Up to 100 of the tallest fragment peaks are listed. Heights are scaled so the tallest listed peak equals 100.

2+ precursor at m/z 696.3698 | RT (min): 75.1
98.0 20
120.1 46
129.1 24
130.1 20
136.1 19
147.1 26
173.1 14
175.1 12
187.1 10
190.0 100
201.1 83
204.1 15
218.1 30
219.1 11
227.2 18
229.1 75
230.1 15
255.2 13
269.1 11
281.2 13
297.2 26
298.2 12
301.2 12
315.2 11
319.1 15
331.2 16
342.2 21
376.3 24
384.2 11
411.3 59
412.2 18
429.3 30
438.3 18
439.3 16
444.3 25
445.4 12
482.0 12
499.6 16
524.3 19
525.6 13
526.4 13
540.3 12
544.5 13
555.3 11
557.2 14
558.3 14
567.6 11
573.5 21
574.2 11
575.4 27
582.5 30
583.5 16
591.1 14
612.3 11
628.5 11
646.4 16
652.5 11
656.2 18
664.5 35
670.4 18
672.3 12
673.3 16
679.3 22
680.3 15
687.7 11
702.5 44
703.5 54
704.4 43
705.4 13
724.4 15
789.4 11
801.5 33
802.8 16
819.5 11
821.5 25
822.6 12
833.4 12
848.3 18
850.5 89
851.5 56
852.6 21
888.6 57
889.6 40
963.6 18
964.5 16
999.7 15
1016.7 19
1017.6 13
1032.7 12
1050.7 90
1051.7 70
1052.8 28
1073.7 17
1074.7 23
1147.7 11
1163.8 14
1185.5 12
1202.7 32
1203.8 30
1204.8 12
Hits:
1) DLISIFGAHGYAK [99%]
Matched intensity: 40%; Backbone bonds with an ion: 10 of 12; From protein: Uncharacterized protein (TGME49_215350, A0A125YJP3); Protein positions: 130-142; Residues the ladder does not order: D1-L2, G10-Y11
Explained peaks:
y1 147.1
y2 218.1
y4 438.3
y5 575.4
y6 646.4
y7 703.5
y8 850.5
y9 963.6
y10 1050.7
y11 1163.8
y11(2+) 582.5
b2 229.1
b3 342.2
b4 429.3
y1-H2O 129.1
b4-H2O 411.3
b5-H2O 524.3
a2 201.1
precursor-H2O(2+) 687.7
imm. F 120.1
imm. Y 136.1
b4-H2O isotope 412.2
y8 isotope 851.5
y10 isotope 1051.7

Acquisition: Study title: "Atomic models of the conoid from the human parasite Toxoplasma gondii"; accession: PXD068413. The biological material was derived from Toxoplasma gondii. Cryo-EM structures of the Toxoplasma gondii conoid complexes were determined and conoid proteins identified. Proteomics of isolated conoid preparations (gel-separated, pooled sections) supported protein identification; a single run is deposited. Proteins were digested with trypsin. The instrument was Orbitrap Eclipse. The fragment scans are low resolution (about ±0.5 m/z).